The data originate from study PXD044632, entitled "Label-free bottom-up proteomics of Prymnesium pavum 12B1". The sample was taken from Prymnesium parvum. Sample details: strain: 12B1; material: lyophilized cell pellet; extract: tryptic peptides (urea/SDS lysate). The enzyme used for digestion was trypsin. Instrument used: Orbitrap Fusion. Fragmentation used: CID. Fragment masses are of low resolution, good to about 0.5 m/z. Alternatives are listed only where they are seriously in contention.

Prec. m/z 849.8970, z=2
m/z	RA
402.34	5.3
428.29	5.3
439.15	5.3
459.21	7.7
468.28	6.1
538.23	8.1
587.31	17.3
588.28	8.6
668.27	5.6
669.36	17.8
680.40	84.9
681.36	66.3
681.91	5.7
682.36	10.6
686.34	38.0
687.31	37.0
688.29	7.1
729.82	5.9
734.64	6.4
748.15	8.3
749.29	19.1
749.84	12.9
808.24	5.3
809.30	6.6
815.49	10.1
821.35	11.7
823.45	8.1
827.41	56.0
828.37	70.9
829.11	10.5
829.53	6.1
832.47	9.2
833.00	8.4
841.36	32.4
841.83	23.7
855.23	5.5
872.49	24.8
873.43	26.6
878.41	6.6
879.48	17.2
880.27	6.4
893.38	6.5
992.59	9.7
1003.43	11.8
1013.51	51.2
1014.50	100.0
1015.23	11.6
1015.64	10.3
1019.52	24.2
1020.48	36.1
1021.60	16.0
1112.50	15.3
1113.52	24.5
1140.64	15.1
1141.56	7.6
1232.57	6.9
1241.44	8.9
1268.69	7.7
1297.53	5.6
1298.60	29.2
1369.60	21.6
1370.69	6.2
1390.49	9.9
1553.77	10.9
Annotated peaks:
468.28 → y4
680.40 → y6
827.41 → y7
1013.51 → y8
1112.50 → y9
1297.53 → y11
402.34 → b4
459.21 → b5
587.31 → b6
686.34 → b7
872.49 → b8
1019.52 → b9
809.30 → y7-18
668.27 → b7-18
669.36 → b7-17
841.36 → p-18^2+
588.28 → b6 iso1
Ranking:
- AMQAGQVWFPDSAYK 0.99
Precursor error: -4.5 ppm
Share of listed intensity explained: 34%
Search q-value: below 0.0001
Taxon: Prymnesium parvum
Precursor neutral mass: 1697.779 Da
Order taken from the database: A1-A4, P10-D11, S12-K15